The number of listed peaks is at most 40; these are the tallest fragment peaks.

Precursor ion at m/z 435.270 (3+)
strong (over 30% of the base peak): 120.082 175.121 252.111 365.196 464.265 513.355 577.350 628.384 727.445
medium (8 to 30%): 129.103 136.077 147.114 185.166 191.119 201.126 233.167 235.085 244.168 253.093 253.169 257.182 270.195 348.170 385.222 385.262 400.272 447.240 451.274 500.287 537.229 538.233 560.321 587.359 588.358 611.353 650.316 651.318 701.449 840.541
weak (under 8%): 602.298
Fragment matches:
y5 628.384
y4 513.355
b4 464.265
b3 365.196
b2 252.111
y6 727.445
b5 577.350
b2-NH3 235.085
y4++ 257.182
b4-NH3 447.240
y2 244.168
y1-H2O 129.103
b3-NH3 348.170
internal-DLR 385.222
internal-LR 270.195
y3 400.272
y1 147.114
y7 840.541
b5-NH3 560.321
y5-NH3 611.353
Likeliest peptide: NHLVLVDLRPK (99%)
Modifications: none
Theoretical neutral mass: 1302.7772 Da
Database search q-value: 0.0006
Source protein: Serine hydroxymethyltransferase, mitochondrial (SHMT2, P34897)
Location: 379-389
Taxon: Homo sapiens
Cleavage: one end was not made by the enzyme

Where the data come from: Source organism: Homo sapiens. Recorded for this sample: strain: RKO; material: cell lysate; health: colorectal cancer; treatment: vehicle (DMSO). The digest was prepared with trypsin. Spectra were acquired by HCD fragmentation; the instrument was Orbitrap Fusion Lumos.